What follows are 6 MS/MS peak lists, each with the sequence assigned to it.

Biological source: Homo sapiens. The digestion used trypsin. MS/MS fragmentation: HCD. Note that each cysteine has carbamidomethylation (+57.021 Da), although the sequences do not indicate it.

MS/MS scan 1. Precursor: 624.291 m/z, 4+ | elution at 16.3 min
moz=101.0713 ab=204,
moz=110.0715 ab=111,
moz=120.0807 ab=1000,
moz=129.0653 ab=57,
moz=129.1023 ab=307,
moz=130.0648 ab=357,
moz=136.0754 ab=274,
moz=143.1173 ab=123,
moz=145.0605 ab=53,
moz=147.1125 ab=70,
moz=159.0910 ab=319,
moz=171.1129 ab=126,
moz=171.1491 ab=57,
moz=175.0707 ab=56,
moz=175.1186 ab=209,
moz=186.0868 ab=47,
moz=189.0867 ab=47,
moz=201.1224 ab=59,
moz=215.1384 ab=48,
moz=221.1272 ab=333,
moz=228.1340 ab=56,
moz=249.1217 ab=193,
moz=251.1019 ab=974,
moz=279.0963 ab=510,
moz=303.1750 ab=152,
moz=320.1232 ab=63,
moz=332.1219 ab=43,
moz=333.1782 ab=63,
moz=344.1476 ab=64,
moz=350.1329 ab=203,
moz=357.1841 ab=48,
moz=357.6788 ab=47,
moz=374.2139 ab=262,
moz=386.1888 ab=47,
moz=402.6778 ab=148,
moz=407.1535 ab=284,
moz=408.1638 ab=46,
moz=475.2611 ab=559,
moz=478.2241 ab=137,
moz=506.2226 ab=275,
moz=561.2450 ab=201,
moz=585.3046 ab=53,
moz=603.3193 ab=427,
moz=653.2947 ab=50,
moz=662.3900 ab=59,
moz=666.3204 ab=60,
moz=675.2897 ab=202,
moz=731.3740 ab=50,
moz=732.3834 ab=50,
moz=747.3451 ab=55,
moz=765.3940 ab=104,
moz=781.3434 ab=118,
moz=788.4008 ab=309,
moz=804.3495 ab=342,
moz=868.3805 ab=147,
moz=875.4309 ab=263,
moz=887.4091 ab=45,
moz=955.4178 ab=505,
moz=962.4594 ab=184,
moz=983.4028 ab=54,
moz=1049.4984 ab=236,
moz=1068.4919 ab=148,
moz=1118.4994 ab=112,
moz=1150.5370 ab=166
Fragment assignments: 175.1186 = y1, 303.1750 = y2, 374.2139 = y3, 475.2611 = y4, 603.3193 = y5, 731.3740 = y6, 788.4008 = y7, 875.4309 = y8, 962.4594 = y9, 1049.4984 = y10, 1150.5370 = y11, 279.0963 = b2, 350.1329 = b3, 407.1535 = b4, 506.2226 = b5, 653.2947 = b6, 983.4028 = b10, 357.1841 = y3-NH3, 585.3046 = y5-H2O, 357.6788 = y6-NH3 2+, 386.1888 = y7-NH3 2+, 332.1219 = b3-H2O, 251.1019 = a2, 478.2241 = a5, 955.4178 = a10, 129.0653 = internal-AG, 143.1173 = internal-GL-CO, 145.0605 = internal-SG, 171.1129 = internal-GL, 175.0707 = internal-SS, 186.0868 = internal-GQ, 189.0867 = internal-TS, 215.1384 = internal-LT, 221.1272 = internal-TF-CO, 228.1340 = internal-AGV, 249.1217 = internal-TF, 101.0713 = Q immonium, 120.0807 = F immonium, 136.0754 = Y immonium
Leading candidate: DYAGVFSDAGLTFTSSSGQQTAQR
Conf.: firm, 99%
Not ruled out: n/a
Elemental formula: C106H160N30O40
Monoisotopic mass: 2493.1408 Da
Protein match: Complement C3 (C3, P01024)
Residues: 634-657
Taxon: Homo sapiens

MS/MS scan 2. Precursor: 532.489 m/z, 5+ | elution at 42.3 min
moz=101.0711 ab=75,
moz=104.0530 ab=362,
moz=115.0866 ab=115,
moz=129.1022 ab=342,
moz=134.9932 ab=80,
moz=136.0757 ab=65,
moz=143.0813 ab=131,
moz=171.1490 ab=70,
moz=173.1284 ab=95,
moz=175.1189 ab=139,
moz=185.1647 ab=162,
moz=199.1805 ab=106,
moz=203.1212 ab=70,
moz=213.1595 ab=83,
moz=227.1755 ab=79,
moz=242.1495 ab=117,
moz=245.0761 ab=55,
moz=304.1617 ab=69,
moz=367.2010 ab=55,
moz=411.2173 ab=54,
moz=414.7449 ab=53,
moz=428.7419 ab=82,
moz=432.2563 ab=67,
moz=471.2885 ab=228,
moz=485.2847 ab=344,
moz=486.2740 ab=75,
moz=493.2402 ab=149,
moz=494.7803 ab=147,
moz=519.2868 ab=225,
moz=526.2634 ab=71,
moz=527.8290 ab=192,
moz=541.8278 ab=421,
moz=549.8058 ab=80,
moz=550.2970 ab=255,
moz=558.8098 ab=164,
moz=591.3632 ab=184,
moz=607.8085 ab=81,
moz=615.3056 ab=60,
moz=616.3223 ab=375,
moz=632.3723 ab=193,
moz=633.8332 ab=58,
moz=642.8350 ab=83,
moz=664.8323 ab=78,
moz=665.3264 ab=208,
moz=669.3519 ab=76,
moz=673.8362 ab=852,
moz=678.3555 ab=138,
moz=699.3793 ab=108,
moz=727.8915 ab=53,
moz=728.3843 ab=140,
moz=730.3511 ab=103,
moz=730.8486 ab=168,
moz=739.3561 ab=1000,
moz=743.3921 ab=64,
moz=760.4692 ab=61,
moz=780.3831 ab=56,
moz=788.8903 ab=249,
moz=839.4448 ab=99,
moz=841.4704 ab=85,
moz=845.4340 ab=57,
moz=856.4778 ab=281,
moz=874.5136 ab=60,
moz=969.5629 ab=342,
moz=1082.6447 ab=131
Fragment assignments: 175.1189 = y1, 304.1617 = y2, 432.2563 = y3, 519.2868 = y4, 632.3723 = y5, 760.4692 = y6, 874.5136 = y7, 494.7803 = y8 2+, 558.8098 = y9 2+, 616.3223 = y10 2+, 411.2173 = y10 3+, 673.8362 = y11 2+, 739.3561 = y12 2+, 493.2402 = y12 3+, 788.8903 = y13 2+, 526.2634 = y13 3+, 845.4340 = y14 2+, 856.4778 = b7, 428.7419 = b7 2+, 969.5629 = b8, 485.2847 = b8 2+, 1082.6447 = b9, 541.8278 = b9 2+, 591.3632 = b10 2+, 549.8058 = y9-H2O 2+, 550.2970 = y9-NH3 2+, 607.8085 = y10-NH3 2+, 664.8323 = y11-H2O 2+, 665.3264 = y11-NH3 2+, 730.3511 = y12-H2O 2+, 730.8486 = y12-NH3 2+, 780.3831 = y13-NH3 2+, 839.4448 = b7-NH3, 185.1647 = internal-LV-CO, 199.1805 = internal-IL-CO, 213.1595 = internal-LV, 227.1755 = internal-IL, 245.0761 = internal-ED, 101.0711 = Q immonium, 104.0530 = M immonium
Leading candidate: IKKLEDEILVMDDQNNKLSKER
Conf.: firm, 99%
Not ruled out: n/a
Elemental formula: C113H196N32O39S
Monoisotopic mass: 2657.4058 Da
Protein match: Myosin-11 (MYH11, P35749)
Residues: 980-1001
Taxon: Homo sapiens

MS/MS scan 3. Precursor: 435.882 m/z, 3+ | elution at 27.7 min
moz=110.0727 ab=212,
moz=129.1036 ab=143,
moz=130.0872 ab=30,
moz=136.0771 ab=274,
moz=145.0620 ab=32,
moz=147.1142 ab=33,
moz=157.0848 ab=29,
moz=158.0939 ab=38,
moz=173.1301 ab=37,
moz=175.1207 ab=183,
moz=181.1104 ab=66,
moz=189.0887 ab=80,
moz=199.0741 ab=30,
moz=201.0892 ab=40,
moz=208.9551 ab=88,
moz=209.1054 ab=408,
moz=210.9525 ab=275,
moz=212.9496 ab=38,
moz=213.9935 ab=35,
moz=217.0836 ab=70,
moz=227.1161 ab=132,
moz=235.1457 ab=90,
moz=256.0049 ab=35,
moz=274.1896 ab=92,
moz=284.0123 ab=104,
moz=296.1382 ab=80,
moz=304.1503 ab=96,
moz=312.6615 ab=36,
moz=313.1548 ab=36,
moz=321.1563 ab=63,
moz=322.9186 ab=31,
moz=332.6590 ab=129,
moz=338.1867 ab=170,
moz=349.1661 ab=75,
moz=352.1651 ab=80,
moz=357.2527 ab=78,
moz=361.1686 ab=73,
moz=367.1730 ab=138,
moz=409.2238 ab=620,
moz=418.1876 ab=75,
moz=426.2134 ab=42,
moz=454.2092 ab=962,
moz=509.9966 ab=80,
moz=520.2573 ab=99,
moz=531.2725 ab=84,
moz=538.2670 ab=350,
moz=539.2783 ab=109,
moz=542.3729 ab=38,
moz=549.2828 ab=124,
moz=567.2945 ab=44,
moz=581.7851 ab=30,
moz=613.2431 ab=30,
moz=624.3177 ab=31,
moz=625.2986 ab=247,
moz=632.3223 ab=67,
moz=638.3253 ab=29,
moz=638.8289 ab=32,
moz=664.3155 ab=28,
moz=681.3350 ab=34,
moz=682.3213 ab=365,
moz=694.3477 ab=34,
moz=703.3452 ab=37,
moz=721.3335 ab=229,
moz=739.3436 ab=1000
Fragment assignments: 175.1207 = y1, 338.1867 = y2, 409.2238 = y3, 538.2670 = y4, 625.2986 = y5, 313.1548 = y5 2+, 682.3213 = y6, 739.3436 = y7, 209.1054 = b2, 296.1382 = b3, 367.1730 = b4, 454.2092 = b5, 567.2945 = b6, 624.3177 = b7, 312.6615 = b7 2+, 681.3350 = b8, 158.0939 = y1-NH3, 321.1563 = y2-NH3, 520.2573 = y4-H2O, 304.1503 = y5-H2O 2+, 664.3155 = y6-H2O, 332.6590 = y6-H2O 2+, 721.3335 = y7-H2O, 361.1686 = y7-H2O 2+, 349.1661 = b4-H2O, 549.2828 = b6-H2O, 181.1104 = a2, 426.2134 = a5, 145.0620 = internal-GS, 189.0887 = internal-SE-CO, 199.0741 = internal-SE-H2O, 201.0892 = internal-EA, 217.0836 = internal-SE, 110.0727 = H immonium, 136.0771 = Y immonium
Leading candidate: HASASIGGSEAYR
Conf.: firm, 99%
Not ruled out: n/a
Elemental formula: C54H84N18O20
Monoisotopic mass: 1304.6109 Da
Protein match: Peptide chain release factor 1-like, mitochondrial (MTRF1L, Q9UGC7)
Residues: 179-191
Taxon: Homo sapiens

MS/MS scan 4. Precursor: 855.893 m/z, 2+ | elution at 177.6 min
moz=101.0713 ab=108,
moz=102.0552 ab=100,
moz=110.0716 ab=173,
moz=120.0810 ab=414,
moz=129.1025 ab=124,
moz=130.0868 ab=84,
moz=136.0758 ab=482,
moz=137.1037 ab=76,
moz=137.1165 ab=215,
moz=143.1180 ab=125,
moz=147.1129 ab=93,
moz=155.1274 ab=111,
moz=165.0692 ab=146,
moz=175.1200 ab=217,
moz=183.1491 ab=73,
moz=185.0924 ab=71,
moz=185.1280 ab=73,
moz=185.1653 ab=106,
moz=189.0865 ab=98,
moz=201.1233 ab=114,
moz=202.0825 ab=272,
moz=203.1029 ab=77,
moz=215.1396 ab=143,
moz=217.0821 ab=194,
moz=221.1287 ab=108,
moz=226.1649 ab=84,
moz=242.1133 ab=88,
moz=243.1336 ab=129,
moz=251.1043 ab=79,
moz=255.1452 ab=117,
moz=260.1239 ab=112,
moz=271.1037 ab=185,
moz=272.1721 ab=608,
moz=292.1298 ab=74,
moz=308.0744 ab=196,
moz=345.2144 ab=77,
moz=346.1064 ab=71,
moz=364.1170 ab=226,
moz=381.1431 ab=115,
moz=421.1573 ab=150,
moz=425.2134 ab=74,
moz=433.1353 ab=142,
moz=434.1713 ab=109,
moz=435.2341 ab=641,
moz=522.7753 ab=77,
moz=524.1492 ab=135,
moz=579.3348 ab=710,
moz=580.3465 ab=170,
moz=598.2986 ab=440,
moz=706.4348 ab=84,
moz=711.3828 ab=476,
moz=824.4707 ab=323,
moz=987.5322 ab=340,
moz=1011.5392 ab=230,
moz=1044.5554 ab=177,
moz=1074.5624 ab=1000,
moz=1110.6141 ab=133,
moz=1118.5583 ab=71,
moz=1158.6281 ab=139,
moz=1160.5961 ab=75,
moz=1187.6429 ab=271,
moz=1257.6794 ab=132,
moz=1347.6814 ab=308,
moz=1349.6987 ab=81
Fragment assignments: 175.1200 = y1, 272.1721 = y2, 435.2341 = y3, 598.2986 = y4, 711.3828 = y5, 824.4707 = y6, 987.5322 = y7, 1074.5624 = y8, 1187.6429 = y9, 1347.6814 = y10, 217.0821 = b2, 364.1170 = b3, 524.1492 = b4, 255.1452 = y2-NH3, 346.1064 = b3-H2O, 189.0865 = a2, 201.1233 = internal-LS, 251.1043 = internal-SY, 308.0744 = internal-M[Oxidation]C, 421.1573 = internal-M[Oxidation]CL, 102.0552 = E immonium, 136.0758 = Y immonium
Leading candidate: SEM[Oxidation]CLSYLLYYPR
Conf.: good, 90%
Not ruled out: n/a
Elemental formula: C77H115N17O23S2
Monoisotopic mass: 1709.7793 Da
Protein match: DBH-like monooxygenase protein 1 (MOXD1, Q6UVY6)
Residues: 462-474
Taxon: Homo sapiens

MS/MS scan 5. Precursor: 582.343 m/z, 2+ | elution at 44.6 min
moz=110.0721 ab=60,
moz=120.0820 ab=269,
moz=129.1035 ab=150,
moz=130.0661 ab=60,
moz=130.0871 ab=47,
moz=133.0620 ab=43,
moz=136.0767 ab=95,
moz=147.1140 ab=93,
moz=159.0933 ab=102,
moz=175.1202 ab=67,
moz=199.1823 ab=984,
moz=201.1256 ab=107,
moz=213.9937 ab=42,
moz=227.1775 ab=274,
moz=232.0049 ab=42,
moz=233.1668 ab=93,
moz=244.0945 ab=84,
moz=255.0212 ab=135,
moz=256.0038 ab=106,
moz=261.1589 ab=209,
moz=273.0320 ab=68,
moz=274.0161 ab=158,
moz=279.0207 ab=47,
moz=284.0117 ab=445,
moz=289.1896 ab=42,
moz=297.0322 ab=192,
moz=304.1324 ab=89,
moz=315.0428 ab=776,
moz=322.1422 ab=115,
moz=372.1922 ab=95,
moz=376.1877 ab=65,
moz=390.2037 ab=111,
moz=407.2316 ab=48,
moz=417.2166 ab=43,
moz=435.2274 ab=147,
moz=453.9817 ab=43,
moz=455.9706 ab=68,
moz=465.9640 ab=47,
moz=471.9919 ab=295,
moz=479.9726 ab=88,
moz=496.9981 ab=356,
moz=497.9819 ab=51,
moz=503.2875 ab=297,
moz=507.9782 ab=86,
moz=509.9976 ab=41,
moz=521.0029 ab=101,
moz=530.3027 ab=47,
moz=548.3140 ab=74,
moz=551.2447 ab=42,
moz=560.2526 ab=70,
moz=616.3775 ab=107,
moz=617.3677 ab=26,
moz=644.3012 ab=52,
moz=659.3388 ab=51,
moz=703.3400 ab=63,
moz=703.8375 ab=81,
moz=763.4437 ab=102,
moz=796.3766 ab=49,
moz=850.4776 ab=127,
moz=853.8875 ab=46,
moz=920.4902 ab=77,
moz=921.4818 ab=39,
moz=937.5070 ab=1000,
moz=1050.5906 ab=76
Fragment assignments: 147.1140 = y1, 261.1589 = y2, 390.2037 = y3, 503.2875 = y4, 616.3775 = y5, 763.4437 = y6, 850.4776 = y7, 937.5070 = y8, 1050.5906 = y9, 227.1775 = b2, 548.3140 = b5, 129.1035 = y1-H2O, 130.0871 = y1-NH3, 372.1922 = y3-H2O, 920.4902 = y8-NH3, 530.3027 = b5-H2O, 199.1823 = a2, 201.1256 = internal-IS, 244.0945 = internal-EN, 304.1324 = internal-SSF-H2O, 322.1422 = internal-SSF, 435.2274 = internal-ISSF, 120.0820 = F immonium
Leading candidate: IISSFILENK
Conf.: firm, 99%
Not ruled out: n/a
Elemental formula: C54H90N12O16
Monoisotopic mass: 1162.6598 Da
Protein match: DNA helicase MCM9 (MCM9, Q9NXL9)
Residues: 500-509
Taxon: Homo sapiens

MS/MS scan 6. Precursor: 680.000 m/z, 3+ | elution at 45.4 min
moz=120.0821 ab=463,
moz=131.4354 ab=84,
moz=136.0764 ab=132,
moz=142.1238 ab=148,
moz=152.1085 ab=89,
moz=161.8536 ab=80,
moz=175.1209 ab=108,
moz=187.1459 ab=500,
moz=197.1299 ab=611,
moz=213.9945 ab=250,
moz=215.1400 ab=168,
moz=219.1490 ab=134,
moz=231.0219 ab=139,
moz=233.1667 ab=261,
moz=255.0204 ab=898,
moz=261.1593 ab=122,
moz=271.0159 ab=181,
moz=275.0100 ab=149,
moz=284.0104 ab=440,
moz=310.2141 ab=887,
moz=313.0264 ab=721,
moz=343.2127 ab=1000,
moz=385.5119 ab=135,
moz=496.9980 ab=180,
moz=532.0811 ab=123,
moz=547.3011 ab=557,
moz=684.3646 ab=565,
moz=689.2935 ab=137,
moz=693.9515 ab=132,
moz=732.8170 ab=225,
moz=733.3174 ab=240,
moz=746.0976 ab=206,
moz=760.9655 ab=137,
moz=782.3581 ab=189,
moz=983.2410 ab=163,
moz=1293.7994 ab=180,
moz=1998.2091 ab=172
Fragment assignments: 175.1209 = y1, 343.2127 = y3, 547.3011 = y5, 684.3646 = y6, 689.2935 = y12 2+, 732.8170 = y13 2+, 782.3581 = y14 2+, 215.1400 = b2, 197.1299 = b2-H2O, 310.2141 = b3-H2O, 187.1459 = a2, 120.0821 = F immonium, 733.3174 = y13 2+ M+1
Leading candidate: LTLFVSSSQM[Oxidation]EDHGFPAR
Conf.: good, 90%
Not ruled out: n/a
Elemental formula: C89H136N24O29S
Monoisotopic mass: 2036.9626 Da
Protein match: Uncharacterized protein C10orf55 (C10orf55, Q5SWW7)
Residues: 71-88
Taxon: Homo sapiens